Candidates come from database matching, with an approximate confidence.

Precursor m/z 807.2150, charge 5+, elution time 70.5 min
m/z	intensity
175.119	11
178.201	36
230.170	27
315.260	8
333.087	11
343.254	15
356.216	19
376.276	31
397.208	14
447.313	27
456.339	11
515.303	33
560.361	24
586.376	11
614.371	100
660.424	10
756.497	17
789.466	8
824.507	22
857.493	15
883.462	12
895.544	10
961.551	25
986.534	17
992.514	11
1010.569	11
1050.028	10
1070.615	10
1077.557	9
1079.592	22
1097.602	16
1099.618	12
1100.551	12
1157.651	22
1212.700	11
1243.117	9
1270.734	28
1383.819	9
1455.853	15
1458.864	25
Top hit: (tmt)-VGEVPLADSILC(cam)DGLTDAFHNYHM(ox)GITAENVAK(tmt) 90%
Modifications: a TMT 6/10/11-plex tag on the N-terminus, carbamidomethylation on C12, oxidation on M24 and a TMT 6/10/11-plex tag on K33; Theoretical neutral mass: 4031.0174 Da; Mass error: +5.2 ppm; Backbone bonds with an ion: 11 of 32; From protein: Acetyl-Coenzyme A acetyltransferase 3 (Acat3, Q80X81); Species: Mus musculus; Observed mass: 4031.039 Da; Residues the ladder does not order: V1-E3, P5-L6, I10-I26, T27-A28, N30-V31
Peaks accounted for: 230.17 -> cleaved tag, 333.09 -> internal-C(cam)DG, 376.28 -> y1, 397.21 -> internal-PLAD, 447.31 -> y2, 515.30 -> b3, 586.38 -> a4, 614.37 -> b4, 660.42 -> y4, 789.47 -> y5, 824.51 -> b6, 895.54 -> b7, 961.55 -> y7, 1010.57 -> b8, 1079.59 -> b9-H2O, 1097.60 -> b9

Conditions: Source species: Mus musculus. Enzyme: trypsin. The peptide ions were fragmented by HCD; the mass spectrometer was Orbitrap Fusion Lumos.